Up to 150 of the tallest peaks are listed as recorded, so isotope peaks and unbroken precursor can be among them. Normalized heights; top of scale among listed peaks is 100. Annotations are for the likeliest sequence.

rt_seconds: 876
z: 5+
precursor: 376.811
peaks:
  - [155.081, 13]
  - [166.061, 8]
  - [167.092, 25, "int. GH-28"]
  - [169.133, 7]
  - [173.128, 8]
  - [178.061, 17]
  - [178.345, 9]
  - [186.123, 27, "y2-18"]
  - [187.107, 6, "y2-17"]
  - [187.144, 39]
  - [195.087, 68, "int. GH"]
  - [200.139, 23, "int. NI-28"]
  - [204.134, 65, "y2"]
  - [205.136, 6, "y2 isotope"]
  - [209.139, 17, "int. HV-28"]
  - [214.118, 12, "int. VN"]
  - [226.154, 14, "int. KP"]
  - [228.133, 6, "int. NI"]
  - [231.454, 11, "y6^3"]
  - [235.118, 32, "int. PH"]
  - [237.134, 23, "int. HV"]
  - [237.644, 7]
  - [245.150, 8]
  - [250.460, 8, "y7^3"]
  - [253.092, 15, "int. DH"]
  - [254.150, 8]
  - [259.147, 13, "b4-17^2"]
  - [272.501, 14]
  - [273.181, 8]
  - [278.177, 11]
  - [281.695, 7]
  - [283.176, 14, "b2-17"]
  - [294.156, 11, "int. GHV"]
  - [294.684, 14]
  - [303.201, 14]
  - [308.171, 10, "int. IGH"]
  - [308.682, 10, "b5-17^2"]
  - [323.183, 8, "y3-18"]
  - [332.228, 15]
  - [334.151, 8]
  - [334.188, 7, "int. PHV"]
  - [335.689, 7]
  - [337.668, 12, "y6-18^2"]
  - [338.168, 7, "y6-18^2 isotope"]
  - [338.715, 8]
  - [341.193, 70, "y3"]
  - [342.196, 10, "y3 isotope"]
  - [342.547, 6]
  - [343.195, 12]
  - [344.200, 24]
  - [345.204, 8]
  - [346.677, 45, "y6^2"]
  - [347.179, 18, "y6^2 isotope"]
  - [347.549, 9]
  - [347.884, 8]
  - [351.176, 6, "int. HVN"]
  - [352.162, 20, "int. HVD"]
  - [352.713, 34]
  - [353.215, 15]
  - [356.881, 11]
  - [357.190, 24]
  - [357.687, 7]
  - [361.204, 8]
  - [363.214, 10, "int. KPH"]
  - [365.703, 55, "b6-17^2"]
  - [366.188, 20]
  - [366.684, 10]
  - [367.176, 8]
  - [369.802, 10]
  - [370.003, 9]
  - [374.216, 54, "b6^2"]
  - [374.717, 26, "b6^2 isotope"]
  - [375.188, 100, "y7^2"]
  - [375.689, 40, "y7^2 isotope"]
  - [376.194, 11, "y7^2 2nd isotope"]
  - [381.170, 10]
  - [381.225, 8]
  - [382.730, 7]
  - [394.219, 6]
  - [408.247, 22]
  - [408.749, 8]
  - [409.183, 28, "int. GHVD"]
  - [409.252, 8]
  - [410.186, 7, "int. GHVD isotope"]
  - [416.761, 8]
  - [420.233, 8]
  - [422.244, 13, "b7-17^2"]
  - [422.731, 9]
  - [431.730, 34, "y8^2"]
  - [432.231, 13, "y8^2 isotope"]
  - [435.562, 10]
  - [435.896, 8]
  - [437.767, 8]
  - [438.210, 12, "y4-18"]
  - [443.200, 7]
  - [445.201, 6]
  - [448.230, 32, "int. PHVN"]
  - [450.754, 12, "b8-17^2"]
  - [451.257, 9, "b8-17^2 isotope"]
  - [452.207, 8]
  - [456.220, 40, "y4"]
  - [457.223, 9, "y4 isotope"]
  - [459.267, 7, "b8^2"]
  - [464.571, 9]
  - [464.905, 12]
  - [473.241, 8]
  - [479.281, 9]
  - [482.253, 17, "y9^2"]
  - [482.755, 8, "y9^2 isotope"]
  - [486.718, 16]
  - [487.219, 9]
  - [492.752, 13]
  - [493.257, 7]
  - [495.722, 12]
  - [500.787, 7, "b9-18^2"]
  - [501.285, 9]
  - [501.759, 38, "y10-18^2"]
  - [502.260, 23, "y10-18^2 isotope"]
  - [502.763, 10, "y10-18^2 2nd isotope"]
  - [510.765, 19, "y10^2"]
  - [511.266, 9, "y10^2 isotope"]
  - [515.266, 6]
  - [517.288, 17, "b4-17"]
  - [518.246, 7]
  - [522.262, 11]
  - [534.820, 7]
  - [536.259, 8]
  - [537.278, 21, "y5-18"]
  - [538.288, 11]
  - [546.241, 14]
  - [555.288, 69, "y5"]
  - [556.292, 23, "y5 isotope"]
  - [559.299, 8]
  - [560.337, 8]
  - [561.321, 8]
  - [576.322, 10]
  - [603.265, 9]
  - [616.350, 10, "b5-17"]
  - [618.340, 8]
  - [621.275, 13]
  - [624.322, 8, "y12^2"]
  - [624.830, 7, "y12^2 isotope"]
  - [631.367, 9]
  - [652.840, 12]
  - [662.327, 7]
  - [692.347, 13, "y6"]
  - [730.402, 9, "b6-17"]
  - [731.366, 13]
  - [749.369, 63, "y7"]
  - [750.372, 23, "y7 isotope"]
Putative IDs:
1. (carb)-KKPHVNIGTIGHVDHGK (prob. 0.60)
2. K(carb)KPHVNIGTIGHVDHGK (prob. 0.20)
3. KK(carb)PHVNIGTIGHVDHGK (prob. 0.05)
The doubt is over which residue is modified.

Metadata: Material from Arabidopsis thaliana was analysed. Sample conditions: material: whole seedlings; time: 11 days old. The sample was digested using trypsin. Which instrument and fragmentation? Orbitrap Fusion Lumos and HCD.